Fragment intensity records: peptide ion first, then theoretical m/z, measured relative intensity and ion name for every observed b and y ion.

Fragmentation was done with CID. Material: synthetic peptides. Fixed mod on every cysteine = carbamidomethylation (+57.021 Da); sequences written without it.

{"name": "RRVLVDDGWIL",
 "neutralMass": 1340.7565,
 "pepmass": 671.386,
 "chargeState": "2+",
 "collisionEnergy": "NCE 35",
 "peak_list": [
  {"mz": 427.746, "intensity": 999, "label": "b7(2+)"},
  {"mz": 370.232, "intensity": 509, "label": "b6(2+)"},
  {"mz": 605.838, "intensity": 208, "label": "b10(2+)"},
  {"mz": 549.296, "intensity": 154, "label": "b9(2+)"},
  {"mz": 739.457, "intensity": 123, "label": "b6"},
  {"mz": 854.484, "intensity": 50, "label": "b7"},
  {"mz": 624.430, "intensity": 26, "label": "b5"},
  {"mz": 245.186, "intensity": 24, "label": "y2"},
  {"mz": 312.719, "intensity": 24, "label": "b5(2+)"},
  {"mz": 456.257, "intensity": 18, "label": "b8(2+)"},
  {"mz": 603.314, "intensity": 15, "label": "y5"},
  {"mz": 313.210, "intensity": 14, "label": "b2"},
  {"mz": 525.362, "intensity": 13, "label": "b4"},
  {"mz": 1097.585, "intensity": 12, "label": "b9"},
  {"mz": 412.278, "intensity": 9, "label": "b3"},
  {"mz": 593.335, "intensity": 8, "label": "y10(2+)"},
  {"mz": 488.287, "intensity": 6, "label": "y4"},
  {"mz": 911.506, "intensity": 5, "label": "b8"},
  {"mz": 431.265, "intensity": 4, "label": "y3"},
  {"mz": 1185.663, "intensity": 4, "label": "y10"},
  {"mz": 1029.562, "intensity": 2, "label": "y9"},
  {"mz": 1210.669, "intensity": 1, "label": "b10"},
  {"mz": 817.409, "intensity": 1, "label": "y7"},
  {"mz": 930.493, "intensity": 1, "label": "y8"}
]}

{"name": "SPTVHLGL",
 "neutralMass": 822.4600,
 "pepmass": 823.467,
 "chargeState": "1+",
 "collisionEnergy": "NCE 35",
 "peak_list": [
  {"mz": 635.351, "intensity": 999, "label": "b6"},
  {"mz": 439.266, "intensity": 335, "label": "y4"},
  {"mz": 692.373, "intensity": 260, "label": "b7"},
  {"mz": 522.267, "intensity": 209, "label": "b5"},
  {"mz": 538.335, "intensity": 102, "label": "y5"},
  {"mz": 639.382, "intensity": 83, "label": "y6"},
  {"mz": 302.207, "intensity": 16, "label": "y3"},
  {"mz": 736.435, "intensity": 12, "label": "y7"},
  {"mz": 385.208, "intensity": 7, "label": "b4"},
  {"mz": 286.140, "intensity": 1, "label": "b3"}
]}

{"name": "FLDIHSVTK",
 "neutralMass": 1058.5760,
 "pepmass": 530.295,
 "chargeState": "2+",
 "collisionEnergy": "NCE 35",
 "peak_list": [
  {"mz": 799.431, "intensity": 999, "label": "y7"},
  {"mz": 571.320, "intensity": 299, "label": "y5"},
  {"mz": 376.187, "intensity": 247, "label": "b3"},
  {"mz": 400.219, "intensity": 216, "label": "y7(2+)"},
  {"mz": 456.761, "intensity": 204, "label": "y8(2+)"},
  {"mz": 457.243, "intensity": 204, "label": "b8(2+)"},
  {"mz": 684.404, "intensity": 202, "label": "y6"},
  {"mz": 434.261, "intensity": 198, "label": "y4"},
  {"mz": 261.160, "intensity": 169, "label": "b2"},
  {"mz": 626.330, "intensity": 117, "label": "b5"},
  {"mz": 913.478, "intensity": 98, "label": "b8"},
  {"mz": 812.430, "intensity": 59, "label": "b7"},
  {"mz": 912.515, "intensity": 56, "label": "y8"},
  {"mz": 248.160, "intensity": 53, "label": "y2"},
  {"mz": 489.271, "intensity": 44, "label": "b4"},
  {"mz": 342.706, "intensity": 23, "label": "y6(2+)"},
  {"mz": 713.362, "intensity": 19, "label": "b6"},
  {"mz": 347.229, "intensity": 15, "label": "y3"},
  {"mz": 286.164, "intensity": 9, "label": "y5(2+)"},
  {"mz": 357.184, "intensity": 2, "label": "b6(2+)"}
]}

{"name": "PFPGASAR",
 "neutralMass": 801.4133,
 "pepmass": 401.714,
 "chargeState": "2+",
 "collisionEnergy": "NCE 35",
 "peak_list": [
  {"mz": 558.299, "intensity": 999, "label": "y6"},
  {"mz": 245.128, "intensity": 434, "label": "b2"},
  {"mz": 279.653, "intensity": 186, "label": "y6(2+)"},
  {"mz": 353.188, "intensity": 31, "label": "y7(2+)"},
  {"mz": 246.156, "intensity": 30, "label": "y2"},
  {"mz": 461.247, "intensity": 18, "label": "y5"},
  {"mz": 342.181, "intensity": 8, "label": "b3"},
  {"mz": 705.368, "intensity": 8, "label": "y7"},
  {"mz": 557.272, "intensity": 4, "label": "b6"},
  {"mz": 333.188, "intensity": 4, "label": "y3"},
  {"mz": 175.119, "intensity": 3, "label": "y1"},
  {"mz": 470.240, "intensity": 2, "label": "b5"},
  {"mz": 628.309, "intensity": 2, "label": "b7"},
  {"mz": 231.127, "intensity": 1, "label": "y5(2+)"},
  {"mz": 404.225, "intensity": 1, "label": "y4"}
]}

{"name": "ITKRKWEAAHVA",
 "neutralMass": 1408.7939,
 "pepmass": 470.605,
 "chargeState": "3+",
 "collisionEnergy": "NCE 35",
 "peak_list": [
  {"mz": 660.880, "intensity": 999, "label": "b11(2+)"},
  {"mz": 598.338, "intensity": 721, "label": "y10(2+)"},
  {"mz": 648.862, "intensity": 666, "label": "y11(2+)"},
  {"mz": 597.299, "intensity": 587, "label": "y6"},
  {"mz": 189.123, "intensity": 357, "label": "y2"},
  {"mz": 542.817, "intensity": 206, "label": "b9(2+)"},
  {"mz": 314.219, "intensity": 196, "label": "b5(2+)"},
  {"mz": 534.291, "intensity": 161, "label": "y9(2+)"},
  {"mz": 456.240, "intensity": 136, "label": "y8(2+)"},
  {"mz": 627.430, "intensity": 135, "label": "b5"},
  {"mz": 407.258, "intensity": 124, "label": "b6(2+)"},
  {"mz": 215.139, "intensity": 79, "label": "b2"},
  {"mz": 392.193, "intensity": 71, "label": "y7(2+)"},
  {"mz": 783.378, "intensity": 64, "label": "y7"},
  {"mz": 326.182, "intensity": 60, "label": "y3"},
  {"mz": 507.298, "intensity": 51, "label": "b8(2+)"},
  {"mz": 397.219, "intensity": 37, "label": "y4"},
  {"mz": 499.335, "intensity": 28, "label": "b4"},
  {"mz": 1084.626, "intensity": 18, "label": "b9"},
  {"mz": 343.234, "intensity": 11, "label": "b3"},
  {"mz": 299.153, "intensity": 8, "label": "y6(2+)"},
  {"mz": 911.473, "intensity": 8, "label": "y8"},
  {"mz": 942.552, "intensity": 7, "label": "b7"},
  {"mz": 813.509, "intensity": 7, "label": "b6"},
  {"mz": 1013.589, "intensity": 7, "label": "b8"},
  {"mz": 250.171, "intensity": 6, "label": "b4(2+)"},
  {"mz": 234.632, "intensity": 3, "label": "y5(2+)"},
  {"mz": 199.113, "intensity": 3, "label": "y4(2+)"},
  {"mz": 1067.574, "intensity": 1, "label": "y9"},
  {"mz": 471.780, "intensity": 1, "label": "b7(2+)"},
  {"mz": 172.121, "intensity": 1, "label": "b3(2+)"}
]}

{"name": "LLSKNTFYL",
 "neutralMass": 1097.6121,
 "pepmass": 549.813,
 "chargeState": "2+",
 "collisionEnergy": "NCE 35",
 "peak_list": [
  {"mz": 872.451, "intensity": 999, "label": "y7"},
  {"mz": 804.461, "intensity": 727, "label": "b7"},
  {"mz": 484.266, "intensity": 595, "label": "b8(2+)"},
  {"mz": 295.165, "intensity": 442, "label": "y2"},
  {"mz": 967.525, "intensity": 332, "label": "b8"},
  {"mz": 227.175, "intensity": 252, "label": "b2"},
  {"mz": 657.324, "intensity": 95, "label": "y5"},
  {"mz": 657.393, "intensity": 95, "label": "b6"},
  {"mz": 442.234, "intensity": 64, "label": "y3"},
  {"mz": 442.302, "intensity": 64, "label": "b4"},
  {"mz": 493.271, "intensity": 50, "label": "y8(2+)"},
  {"mz": 785.419, "intensity": 42, "label": "y6"},
  {"mz": 402.734, "intensity": 38, "label": "b7(2+)"},
  {"mz": 985.535, "intensity": 26, "label": "y8"},
  {"mz": 314.207, "intensity": 26, "label": "b3"},
  {"mz": 329.200, "intensity": 18, "label": "b6(2+)"},
  {"mz": 556.345, "intensity": 15, "label": "b5"},
  {"mz": 436.729, "intensity": 8, "label": "y7(2+)"},
  {"mz": 543.281, "intensity": 1, "label": "y4"}
]}

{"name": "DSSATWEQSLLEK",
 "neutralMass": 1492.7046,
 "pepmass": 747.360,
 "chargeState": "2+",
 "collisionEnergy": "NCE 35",
 "peak_list": [
  {"mz": 1032.536, "intensity": 999, "label": "y8"},
  {"mz": 846.457, "intensity": 896, "label": "y7"},
  {"mz": 1133.584, "intensity": 885, "label": "y9"},
  {"mz": 717.414, "intensity": 482, "label": "y6"},
  {"mz": 589.356, "intensity": 449, "label": "y5"},
  {"mz": 646.330, "intensity": 324, "label": "y11(2+)"},
  {"mz": 389.239, "intensity": 321, "label": "y3"},
  {"mz": 1347.606, "intensity": 260, "label": "b12"},
  {"mz": 1218.564, "intensity": 235, "label": "b11"},
  {"mz": 905.364, "intensity": 221, "label": "b8"},
  {"mz": 502.324, "intensity": 213, "label": "y4"},
  {"mz": 648.262, "intensity": 209, "label": "b6"},
  {"mz": 1105.480, "intensity": 193, "label": "b10"},
  {"mz": 462.183, "intensity": 192, "label": "b5"},
  {"mz": 777.305, "intensity": 169, "label": "b7"},
  {"mz": 1204.621, "intensity": 141, "label": "y10"},
  {"mz": 992.396, "intensity": 131, "label": "b9"},
  {"mz": 276.155, "intensity": 108, "label": "y2"},
  {"mz": 361.135, "intensity": 69, "label": "b4"},
  {"mz": 567.295, "intensity": 63, "label": "y9(2+)"},
  {"mz": 1291.653, "intensity": 46, "label": "y11"},
  {"mz": 602.814, "intensity": 43, "label": "y10(2+)"},
  {"mz": 290.098, "intensity": 33, "label": "b3"},
  {"mz": 689.846, "intensity": 29, "label": "y12(2+)"},
  {"mz": 516.772, "intensity": 21, "label": "y8(2+)"},
  {"mz": 359.211, "intensity": 8, "label": "y6(2+)"},
  {"mz": 1378.685, "intensity": 2, "label": "y12"}
]}

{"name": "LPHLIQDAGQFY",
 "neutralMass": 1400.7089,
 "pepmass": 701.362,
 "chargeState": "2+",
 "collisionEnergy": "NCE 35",
 "peak_list": [
  {"mz": 610.825, "intensity": 999, "label": "b11(2+)"},
  {"mz": 1073.574, "intensity": 649, "label": "b10"},
  {"mz": 329.150, "intensity": 367, "label": "y2"},
  {"mz": 537.291, "intensity": 218, "label": "b10(2+)"},
  {"mz": 888.494, "intensity": 180, "label": "b8"},
  {"mz": 574.371, "intensity": 140, "label": "b5"},
  {"mz": 828.352, "intensity": 93, "label": "y7"},
  {"mz": 817.457, "intensity": 82, "label": "b7"},
  {"mz": 945.515, "intensity": 63, "label": "b9"},
  {"mz": 514.230, "intensity": 50, "label": "y4"},
  {"mz": 461.287, "intensity": 49, "label": "b4"},
  {"mz": 1220.642, "intensity": 47, "label": "b11"},
  {"mz": 585.267, "intensity": 38, "label": "y5"},
  {"mz": 941.436, "intensity": 23, "label": "y8"},
  {"mz": 457.208, "intensity": 19, "label": "y3"},
  {"mz": 348.203, "intensity": 17, "label": "b3"},
  {"mz": 473.261, "intensity": 10, "label": "b9(2+)"},
  {"mz": 1054.520, "intensity": 9, "label": "y9"},
  {"mz": 644.820, "intensity": 8, "label": "y11(2+)"},
  {"mz": 444.751, "intensity": 6, "label": "b8(2+)"},
  {"mz": 1191.579, "intensity": 3, "label": "y10"},
  {"mz": 409.232, "intensity": 1, "label": "b7(2+)"},
  {"mz": 351.719, "intensity": 1, "label": "b6(2+)"},
  {"mz": 211.144, "intensity": 1, "label": "b2"}
]}